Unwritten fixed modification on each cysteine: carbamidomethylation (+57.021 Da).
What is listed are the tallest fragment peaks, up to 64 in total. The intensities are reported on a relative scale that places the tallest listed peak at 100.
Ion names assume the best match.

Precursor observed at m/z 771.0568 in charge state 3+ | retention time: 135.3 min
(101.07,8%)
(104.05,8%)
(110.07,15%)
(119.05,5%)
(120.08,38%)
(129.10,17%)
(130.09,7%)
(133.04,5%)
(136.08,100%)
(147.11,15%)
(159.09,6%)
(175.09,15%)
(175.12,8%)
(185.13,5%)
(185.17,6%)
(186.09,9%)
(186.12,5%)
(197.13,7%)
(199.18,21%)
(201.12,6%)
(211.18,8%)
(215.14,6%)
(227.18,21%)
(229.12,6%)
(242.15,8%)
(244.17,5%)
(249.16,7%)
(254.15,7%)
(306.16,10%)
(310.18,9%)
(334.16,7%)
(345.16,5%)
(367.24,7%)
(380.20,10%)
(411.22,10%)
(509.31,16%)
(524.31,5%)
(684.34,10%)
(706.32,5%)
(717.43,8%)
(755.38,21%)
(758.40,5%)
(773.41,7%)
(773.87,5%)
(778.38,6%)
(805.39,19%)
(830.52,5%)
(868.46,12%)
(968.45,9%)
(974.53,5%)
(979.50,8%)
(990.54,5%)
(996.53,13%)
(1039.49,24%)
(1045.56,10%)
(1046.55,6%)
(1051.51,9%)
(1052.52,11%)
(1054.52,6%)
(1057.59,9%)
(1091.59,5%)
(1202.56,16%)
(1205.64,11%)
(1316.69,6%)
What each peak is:
- 147.11: y1
- 310.18: y2
- 411.22: y3
- 524.31: y4
- 684.34: y5
- 755.38: y6
- 868.46: y7
- 996.53: y8
- 380.20: b3
- 706.32: b6
- 805.39: b7
- 968.45: b8
- 1039.49: b9
- 1202.56: b10
- 129.10: y1-H2O
- 130.09: y1-NH3
- 979.50: y8-NH3
- 1091.59: y9-H2O
- 215.14: a2
- 185.13: internal-LA
- 242.15: internal-IQ
- 345.16: internal-LAC
- 101.07: Q immonium
- 110.07: H immonium
- 133.04: C(cam) immonium
- 136.08: Y immonium
Plausible peptides:
1. ELHPDNVYAYIQLACITYK	99%
PTMs: only the fixed ones
Chemical formula: C106H159N25O31S
Monoisotopic mass: 2310.1355 Da
Taxon: Candida albicans
Neutral mass: 2310.149 Da
Order not fixed by the main ion series: E1-H3, P4-N6

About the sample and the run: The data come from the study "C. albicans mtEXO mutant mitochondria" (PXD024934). Organism of origin: Candida albicans. Protease used: trypsin. Instrument: LTQ Orbitrap Elite (fragmentation by HCD).